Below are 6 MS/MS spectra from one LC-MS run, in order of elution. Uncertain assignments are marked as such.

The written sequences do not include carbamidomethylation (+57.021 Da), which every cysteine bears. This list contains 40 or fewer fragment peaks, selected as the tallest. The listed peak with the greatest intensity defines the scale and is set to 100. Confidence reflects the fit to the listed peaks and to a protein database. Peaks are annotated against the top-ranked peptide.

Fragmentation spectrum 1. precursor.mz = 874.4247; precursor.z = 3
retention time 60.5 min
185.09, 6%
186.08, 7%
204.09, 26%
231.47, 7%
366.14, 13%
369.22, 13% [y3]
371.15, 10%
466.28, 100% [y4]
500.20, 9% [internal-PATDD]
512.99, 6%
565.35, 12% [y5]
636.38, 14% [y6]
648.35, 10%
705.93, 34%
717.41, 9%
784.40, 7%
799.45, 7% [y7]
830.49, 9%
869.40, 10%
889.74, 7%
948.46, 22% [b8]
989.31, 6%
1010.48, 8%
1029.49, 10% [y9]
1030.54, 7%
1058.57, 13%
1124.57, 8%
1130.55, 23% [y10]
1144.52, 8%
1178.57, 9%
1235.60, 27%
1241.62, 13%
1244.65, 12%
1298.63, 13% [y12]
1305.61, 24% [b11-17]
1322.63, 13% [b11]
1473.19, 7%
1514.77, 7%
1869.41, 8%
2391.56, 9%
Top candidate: VKEEGYELPYNPATDDYAVPPPR selected as M+1 (probable)
Chemical formula: C119H174N28O39
Explained intensity: 46%
Bonds covered: 9 of 22

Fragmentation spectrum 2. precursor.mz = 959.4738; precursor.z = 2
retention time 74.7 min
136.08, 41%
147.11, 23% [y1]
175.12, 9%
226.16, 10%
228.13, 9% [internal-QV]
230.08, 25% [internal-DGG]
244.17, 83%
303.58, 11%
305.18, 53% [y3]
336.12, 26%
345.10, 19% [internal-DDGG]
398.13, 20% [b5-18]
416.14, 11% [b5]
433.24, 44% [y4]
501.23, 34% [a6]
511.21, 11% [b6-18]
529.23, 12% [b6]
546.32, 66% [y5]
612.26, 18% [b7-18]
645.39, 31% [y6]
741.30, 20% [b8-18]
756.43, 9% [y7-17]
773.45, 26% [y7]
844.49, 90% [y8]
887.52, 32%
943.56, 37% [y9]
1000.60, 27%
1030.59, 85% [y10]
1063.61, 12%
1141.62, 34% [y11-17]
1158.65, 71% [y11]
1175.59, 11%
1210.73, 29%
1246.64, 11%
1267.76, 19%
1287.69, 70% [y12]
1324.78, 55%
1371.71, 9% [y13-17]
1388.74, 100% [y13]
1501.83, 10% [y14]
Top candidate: ADDGGLTEQSVAQVLQSAK selected as M+1 (probable)
Chemical formula: C79H133N23O32
Explained intensity: 71%
Bonds covered: 13 of 18

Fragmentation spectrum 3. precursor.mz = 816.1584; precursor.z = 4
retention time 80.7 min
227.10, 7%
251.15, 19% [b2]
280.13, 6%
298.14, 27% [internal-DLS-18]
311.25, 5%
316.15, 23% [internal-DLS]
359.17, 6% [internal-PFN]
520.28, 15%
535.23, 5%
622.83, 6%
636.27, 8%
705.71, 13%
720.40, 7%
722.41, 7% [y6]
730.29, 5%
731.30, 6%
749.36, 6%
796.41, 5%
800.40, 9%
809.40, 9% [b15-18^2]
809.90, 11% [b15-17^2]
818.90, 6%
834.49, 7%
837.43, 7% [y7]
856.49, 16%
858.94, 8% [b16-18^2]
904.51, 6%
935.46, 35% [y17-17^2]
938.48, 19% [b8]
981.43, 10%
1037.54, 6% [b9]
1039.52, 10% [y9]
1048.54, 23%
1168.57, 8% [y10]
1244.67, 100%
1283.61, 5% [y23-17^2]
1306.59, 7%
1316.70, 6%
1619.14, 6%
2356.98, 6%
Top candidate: HIAELNPYVHVTSSSVPFNETTDLSFLDK selected as M+1 (favoured); or HIAELNPYVHVTSSSVPFN(+0.98)ETTDLSFLDK (outside chance)

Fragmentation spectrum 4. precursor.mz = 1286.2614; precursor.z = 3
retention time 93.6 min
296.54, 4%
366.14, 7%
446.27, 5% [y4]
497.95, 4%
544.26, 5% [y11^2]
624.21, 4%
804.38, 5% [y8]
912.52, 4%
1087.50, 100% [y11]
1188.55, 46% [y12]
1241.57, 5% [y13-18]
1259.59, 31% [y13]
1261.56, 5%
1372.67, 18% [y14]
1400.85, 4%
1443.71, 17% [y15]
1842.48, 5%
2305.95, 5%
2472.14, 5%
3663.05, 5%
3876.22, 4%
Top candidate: LEEGTYSCLATNELGSAESSVDVALATPGEGGEDTLGR selected as M+1 (uncertain)

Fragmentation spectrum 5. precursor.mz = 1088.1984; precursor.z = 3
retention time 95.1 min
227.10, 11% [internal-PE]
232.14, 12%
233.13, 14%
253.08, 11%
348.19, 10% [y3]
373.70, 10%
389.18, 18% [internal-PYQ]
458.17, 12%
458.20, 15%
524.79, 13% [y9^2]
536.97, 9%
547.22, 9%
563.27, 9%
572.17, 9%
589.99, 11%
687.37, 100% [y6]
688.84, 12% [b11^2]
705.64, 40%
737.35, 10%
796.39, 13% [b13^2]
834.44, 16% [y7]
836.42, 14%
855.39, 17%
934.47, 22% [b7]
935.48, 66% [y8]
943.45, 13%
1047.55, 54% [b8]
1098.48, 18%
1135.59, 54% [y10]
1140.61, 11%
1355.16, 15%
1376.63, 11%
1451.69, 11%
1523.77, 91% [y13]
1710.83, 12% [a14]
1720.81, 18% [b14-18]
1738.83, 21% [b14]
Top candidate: FNVLHWHIVDDQSFPYQSITFPELSNK selected as M+1 (favoured); or FNVLHWHIVDDQSFPYQ(+0.98)SITFPELSNK (outside chance)

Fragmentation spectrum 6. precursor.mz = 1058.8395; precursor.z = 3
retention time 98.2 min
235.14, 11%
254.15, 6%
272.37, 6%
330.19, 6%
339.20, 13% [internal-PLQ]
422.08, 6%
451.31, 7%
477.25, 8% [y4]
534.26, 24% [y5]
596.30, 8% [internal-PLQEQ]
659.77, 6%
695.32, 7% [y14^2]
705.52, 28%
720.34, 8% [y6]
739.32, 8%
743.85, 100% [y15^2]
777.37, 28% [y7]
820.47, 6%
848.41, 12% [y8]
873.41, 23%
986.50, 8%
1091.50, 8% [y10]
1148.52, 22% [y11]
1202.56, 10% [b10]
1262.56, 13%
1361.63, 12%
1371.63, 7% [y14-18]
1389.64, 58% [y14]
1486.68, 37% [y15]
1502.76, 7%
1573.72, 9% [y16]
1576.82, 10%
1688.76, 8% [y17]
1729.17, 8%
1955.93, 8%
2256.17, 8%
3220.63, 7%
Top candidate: SEIPLQEQNYLAVDSPPSGGGWAGWGSWGK selected as M+1 (probable)
Chemical formula: C144H205N37O45
Explained intensity: 65%
Bonds covered: 12 of 29

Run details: Sample from Homo sapiens. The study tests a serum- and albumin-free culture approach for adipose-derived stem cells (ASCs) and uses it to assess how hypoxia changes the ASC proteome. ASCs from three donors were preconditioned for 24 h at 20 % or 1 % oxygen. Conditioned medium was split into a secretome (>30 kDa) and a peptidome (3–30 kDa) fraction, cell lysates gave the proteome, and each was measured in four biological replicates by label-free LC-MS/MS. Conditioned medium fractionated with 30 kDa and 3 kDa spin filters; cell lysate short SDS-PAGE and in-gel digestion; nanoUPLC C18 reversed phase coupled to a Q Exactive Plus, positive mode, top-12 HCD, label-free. Experimental condition: strain: primary adipose-derived stem cells; medium: StemPro E8 serum- and albumin-free medium; time: 24 h preconditioning; method: nanoUPLC C18 reversed phase, Q Exactive Plus, positive mode, label-free. Proteolysis was carried out with trypsin. Fragmented by HCD.